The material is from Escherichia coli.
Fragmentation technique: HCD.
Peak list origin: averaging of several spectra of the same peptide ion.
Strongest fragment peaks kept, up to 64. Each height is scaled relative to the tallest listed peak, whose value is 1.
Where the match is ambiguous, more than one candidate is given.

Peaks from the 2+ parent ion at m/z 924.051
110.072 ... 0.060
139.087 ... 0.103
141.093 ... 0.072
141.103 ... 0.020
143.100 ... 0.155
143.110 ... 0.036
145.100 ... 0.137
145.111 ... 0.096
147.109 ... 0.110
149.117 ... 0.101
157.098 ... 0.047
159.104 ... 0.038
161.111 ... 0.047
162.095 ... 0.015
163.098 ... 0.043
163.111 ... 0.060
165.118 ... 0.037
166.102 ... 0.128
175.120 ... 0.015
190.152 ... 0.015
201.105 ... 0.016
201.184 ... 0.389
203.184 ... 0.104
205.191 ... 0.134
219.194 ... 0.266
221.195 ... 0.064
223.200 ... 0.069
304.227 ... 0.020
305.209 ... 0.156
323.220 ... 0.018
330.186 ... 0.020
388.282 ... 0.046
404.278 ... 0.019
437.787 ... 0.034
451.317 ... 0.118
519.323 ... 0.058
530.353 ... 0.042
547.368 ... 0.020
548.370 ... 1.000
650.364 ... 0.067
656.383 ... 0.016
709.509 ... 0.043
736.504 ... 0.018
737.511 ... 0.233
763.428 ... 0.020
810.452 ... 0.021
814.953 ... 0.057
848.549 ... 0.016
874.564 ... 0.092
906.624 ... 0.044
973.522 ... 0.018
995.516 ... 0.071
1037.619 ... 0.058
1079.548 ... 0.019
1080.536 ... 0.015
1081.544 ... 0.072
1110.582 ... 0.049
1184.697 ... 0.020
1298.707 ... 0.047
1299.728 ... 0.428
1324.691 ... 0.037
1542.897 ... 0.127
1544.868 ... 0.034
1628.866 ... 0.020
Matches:
1) (+304.21)-K(+304.21)HYFDPK(+304.21) | 0.99
Modifications: an iTRAQ 8-plex tag on the N-terminus, an iTRAQ 8-plex tag on K1 and an iTRAQ 8-plex tag on K7 | Explained intensity: 43% | Bond coverage: 6 of 6 | Organism: Escherichia coli | Residues whose order the peaks leave open: none
Marked peaks:
110.072 ... 0.060 H immonium
139.087 ... 0.103 ?
141.093 ... 0.072 ?
141.103 ... 0.020 ?
143.100 ... 0.155 ?
143.110 ... 0.036 ?
145.100 ... 0.137 ?
145.111 ... 0.096 ?
147.109 ... 0.110 ?
149.117 ... 0.101 ?
157.098 ... 0.047 ?
159.104 ... 0.038 ?
161.111 ... 0.047 ?
162.095 ... 0.015 ?
163.098 ... 0.043 ?
163.111 ... 0.060 ?
165.118 ... 0.037 ?
166.102 ... 0.128 ?
175.120 ... 0.015 ?
190.152 ... 0.015 ?
201.105 ... 0.016 ?
201.184 ... 0.389 ?
203.184 ... 0.104 ?
205.191 ... 0.134 ?
219.194 ... 0.266 ?
221.195 ... 0.064 ?
223.200 ... 0.069 ?
304.227 ... 0.020 ?
305.209 ... 0.156 tag ion
323.220 ... 0.018 ?
330.186 ... 0.020 ?
388.282 ... 0.046 ?
404.278 ... 0.019 ?
437.787 ... 0.034 ?
451.317 ... 0.118 y1
519.323 ... 0.058 ?
530.353 ... 0.042 y2-H2O
547.368 ... 0.020 ?
548.370 ... 1.000 y2
650.364 ... 0.067 b5^2
656.383 ... 0.016 ?
709.509 ... 0.043 a1
736.504 ... 0.018 ?
737.511 ... 0.233 b1
763.428 ... 0.020 ?
810.452 ... 0.021 y4
814.953 ... 0.057 ?
848.549 ... 0.016 ?
874.564 ... 0.092 b2
906.624 ... 0.044 ?
973.522 ... 0.018 y5
995.516 ... 0.071 ?
1037.619 ... 0.058 b3
1079.548 ... 0.019 ?
1080.536 ... 0.015 ?
1081.544 ... 0.072 ?
1110.582 ... 0.049 y6
1184.697 ... 0.020 b4
1298.707 ... 0.047 ?
1299.728 ... 0.428 b5
1324.691 ... 0.037 ?
1542.897 ... 0.127 ?
1544.868 ... 0.034 ?
1628.866 ... 0.020 ?